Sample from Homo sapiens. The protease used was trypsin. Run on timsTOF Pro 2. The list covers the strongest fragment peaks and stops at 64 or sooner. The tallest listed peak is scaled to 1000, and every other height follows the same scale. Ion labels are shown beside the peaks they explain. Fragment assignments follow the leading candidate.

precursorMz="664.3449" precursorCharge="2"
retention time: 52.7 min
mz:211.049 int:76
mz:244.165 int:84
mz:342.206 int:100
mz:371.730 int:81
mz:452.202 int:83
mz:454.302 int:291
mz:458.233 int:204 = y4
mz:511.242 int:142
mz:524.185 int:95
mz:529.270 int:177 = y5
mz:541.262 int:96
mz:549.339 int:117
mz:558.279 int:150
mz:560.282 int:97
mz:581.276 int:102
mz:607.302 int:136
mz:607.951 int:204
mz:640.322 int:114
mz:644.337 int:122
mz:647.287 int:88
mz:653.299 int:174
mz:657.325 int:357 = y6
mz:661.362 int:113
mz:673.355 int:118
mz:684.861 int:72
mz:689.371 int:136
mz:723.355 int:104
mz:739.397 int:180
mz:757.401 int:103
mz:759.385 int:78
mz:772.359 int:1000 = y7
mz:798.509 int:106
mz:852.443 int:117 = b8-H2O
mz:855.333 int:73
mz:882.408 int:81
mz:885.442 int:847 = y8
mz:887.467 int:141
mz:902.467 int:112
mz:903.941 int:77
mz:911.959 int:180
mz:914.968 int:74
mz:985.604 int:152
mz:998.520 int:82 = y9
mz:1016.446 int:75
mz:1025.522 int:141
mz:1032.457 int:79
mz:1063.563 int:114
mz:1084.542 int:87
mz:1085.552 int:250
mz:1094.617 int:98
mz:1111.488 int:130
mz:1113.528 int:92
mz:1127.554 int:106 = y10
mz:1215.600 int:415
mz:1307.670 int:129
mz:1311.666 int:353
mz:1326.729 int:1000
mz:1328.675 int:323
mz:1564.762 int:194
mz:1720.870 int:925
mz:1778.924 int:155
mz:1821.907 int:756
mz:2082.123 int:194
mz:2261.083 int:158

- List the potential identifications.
  LSELLDQAPEGR
ID confidence: confident

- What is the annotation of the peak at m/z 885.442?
  Peak at m/z 885.442, assigned y8: the last 8 residues (LDQAPEGR), charge 1+.

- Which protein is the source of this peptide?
  Mucosa-associated lymphoid tissue lymphoma translocation protein 1 (MALT1, Q9UDY8), residues 41 to 52.